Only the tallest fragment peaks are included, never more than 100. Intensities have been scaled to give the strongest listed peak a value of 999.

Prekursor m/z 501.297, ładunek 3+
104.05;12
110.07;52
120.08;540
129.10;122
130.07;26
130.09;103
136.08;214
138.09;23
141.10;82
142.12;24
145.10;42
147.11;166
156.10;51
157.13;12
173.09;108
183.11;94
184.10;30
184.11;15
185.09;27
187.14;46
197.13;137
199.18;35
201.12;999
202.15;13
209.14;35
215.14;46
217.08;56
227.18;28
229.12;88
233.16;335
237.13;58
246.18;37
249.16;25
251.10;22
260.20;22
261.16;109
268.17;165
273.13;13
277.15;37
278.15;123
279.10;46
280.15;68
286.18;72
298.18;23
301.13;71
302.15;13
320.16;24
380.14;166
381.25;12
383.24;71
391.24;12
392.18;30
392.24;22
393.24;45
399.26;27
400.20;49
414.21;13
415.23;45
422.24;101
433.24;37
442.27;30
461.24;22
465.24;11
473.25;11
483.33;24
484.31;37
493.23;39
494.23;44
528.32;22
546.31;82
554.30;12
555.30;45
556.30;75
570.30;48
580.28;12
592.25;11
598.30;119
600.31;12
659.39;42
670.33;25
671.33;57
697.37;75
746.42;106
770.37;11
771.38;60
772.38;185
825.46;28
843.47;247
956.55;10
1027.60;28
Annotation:
  110.07 Imm-H
  120.08 Imm-F
  129.10 y1-H2O
  130.09 y1-NH3
  136.08 Imm-Y
  147.11 y1
  233.16 a2
  246.18 y2
  261.16 b2
  268.17 int ITA-H2O
  286.18 int ITA
  298.18 int LPS
  383.24 y3
  399.26 int LITA
  400.20 int YHV
  414.21 int IYH
  422.24 y7++
  461.24 int PSIY
  528.32 b5-H2O
  546.31 y4
  556.30 y10-NH3++
  598.30 int PSIYH
  659.39 y5
  697.37 int PSIYHV
  746.42 y6
  825.46 y7-H2O
  843.47 y7
  956.55 y8
  1027.60 y9
Peptide call: FLITALPSIYHVK, 0.99
Modifications: none
Chemical formula: C74H116N16O17
Calculated mass: 1500.8704 Da
Matched intensity: 46%
Cleavages seen: 10 of 12
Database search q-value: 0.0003
Protein's organism: Dreissena polymorpha
Measured neutral mass: 1500.869 Da
Order not shown by the fragments: F1-L2, I3-T4

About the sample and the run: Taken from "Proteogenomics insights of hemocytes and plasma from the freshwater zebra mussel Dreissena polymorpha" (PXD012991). Organism of origin: Dreissena polymorpha. Protein cleavage by trypsin. Spectra from Q Exactive.